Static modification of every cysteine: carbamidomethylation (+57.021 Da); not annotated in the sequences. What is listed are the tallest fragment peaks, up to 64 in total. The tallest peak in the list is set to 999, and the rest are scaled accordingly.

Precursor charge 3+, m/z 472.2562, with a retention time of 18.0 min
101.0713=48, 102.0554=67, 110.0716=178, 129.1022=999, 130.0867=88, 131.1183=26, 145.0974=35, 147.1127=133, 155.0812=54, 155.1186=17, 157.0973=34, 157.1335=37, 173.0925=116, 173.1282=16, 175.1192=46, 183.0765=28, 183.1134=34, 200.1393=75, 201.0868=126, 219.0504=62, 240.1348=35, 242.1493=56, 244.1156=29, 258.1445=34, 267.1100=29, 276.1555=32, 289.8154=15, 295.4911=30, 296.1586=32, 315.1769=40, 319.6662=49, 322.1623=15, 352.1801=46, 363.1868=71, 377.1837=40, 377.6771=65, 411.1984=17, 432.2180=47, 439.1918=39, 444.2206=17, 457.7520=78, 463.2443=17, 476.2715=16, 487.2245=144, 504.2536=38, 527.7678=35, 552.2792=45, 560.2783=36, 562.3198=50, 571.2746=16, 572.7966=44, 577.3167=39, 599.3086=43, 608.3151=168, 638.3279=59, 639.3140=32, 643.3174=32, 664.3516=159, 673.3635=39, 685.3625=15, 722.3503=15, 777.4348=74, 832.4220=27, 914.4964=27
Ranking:
1. AKATEHLSTLSEK (0.99)
Chemical formula: C60H103N17O22
Theoretical neutral mass: 1413.7464 Da
Precursor error: +0.3 ppm
Share of listed intensity explained: 62%
Backbone bonds with an ion: 10 of 12
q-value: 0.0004
Peptide ends: one end was not made by the enzyme
Fragment assignments: y1 = 147.1127; y2 = 276.1555; y3 = 363.1868; y4 = 476.2715; y5 = 577.3167; y6 = 664.3516; y7 = 777.4348; y8 = 914.4964; y8++ = 457.7520; y10++ = 572.7966; y11++ = 608.3151; b2 = 200.1393; b6 = 638.3279; b6++ = 319.6662; y1-H2O = 129.1022; y1-NH3 = 130.0867; y2-H2O = 258.1445; y3-H2O++ = 173.0925; y11-H2O++ = 599.3086; b2-NH3 = 183.1134; ATEH internal = 439.1918; imm E = 102.0554; imm H = 110.0716

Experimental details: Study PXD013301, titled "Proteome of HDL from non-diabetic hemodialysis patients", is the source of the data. Sample origin: Homo sapiens. Proteolytic enzyme: trypsin. The mass spectrometer was Q Exactive.